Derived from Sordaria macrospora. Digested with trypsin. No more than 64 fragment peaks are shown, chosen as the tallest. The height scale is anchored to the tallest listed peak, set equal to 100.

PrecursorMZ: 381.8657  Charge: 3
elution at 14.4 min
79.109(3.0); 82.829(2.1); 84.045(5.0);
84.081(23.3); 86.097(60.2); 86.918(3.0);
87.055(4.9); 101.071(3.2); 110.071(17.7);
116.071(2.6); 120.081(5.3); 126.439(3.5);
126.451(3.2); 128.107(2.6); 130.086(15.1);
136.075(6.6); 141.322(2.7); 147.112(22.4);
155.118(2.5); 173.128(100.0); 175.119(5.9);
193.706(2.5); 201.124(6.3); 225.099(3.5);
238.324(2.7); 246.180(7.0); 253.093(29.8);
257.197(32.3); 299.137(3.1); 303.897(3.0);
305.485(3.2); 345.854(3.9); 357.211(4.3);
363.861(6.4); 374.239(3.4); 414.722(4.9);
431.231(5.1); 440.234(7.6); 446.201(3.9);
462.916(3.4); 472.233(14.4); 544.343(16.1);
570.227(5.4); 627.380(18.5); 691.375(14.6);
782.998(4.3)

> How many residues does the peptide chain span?
Its length is 10 residues.

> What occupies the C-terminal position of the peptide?
Lysine, written K.

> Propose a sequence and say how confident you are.
SLDHM(+15.99)GIQVK
ID confidence: 0.99
Alternatives: n/a

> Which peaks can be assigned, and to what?
| m/z | ion |
|---|---|
| 84.045 | Q-NH3 immonium |
| 84.081 | K-NH3 immonium |
| 86.097 | L/I immonium |
| 101.071 | Q immonium |
| 110.071 | H immonium |
| 130.086 | y(1)-NH3 |
| 147.112 | y(1) |
| 173.128 | a(2) |
| 201.124 | b(2) |
| 225.099 | internal-DH-CO |
| 246.180 | y(2) |
| 253.093 | internal-DH |
| 357.211 | y(3)-NH3 |
| 374.239 | y(3) |
| 414.722 | y(7)++ |
| 440.234 | y(8)-CH4SO++ |
| 472.233 | y(8)++ |
| 544.343 | y(5) |
| 627.380 | y(6)-CH4SO |
| 691.375 | y(6) |

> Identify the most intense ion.
At m/z 173.128: a(2), corresponding to the first 2 residues (SL), charge 1+, minus CO.

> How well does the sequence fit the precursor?
Error in ppm: -0.1 (calculated m/z 381.8657).

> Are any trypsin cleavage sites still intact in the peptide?
None present.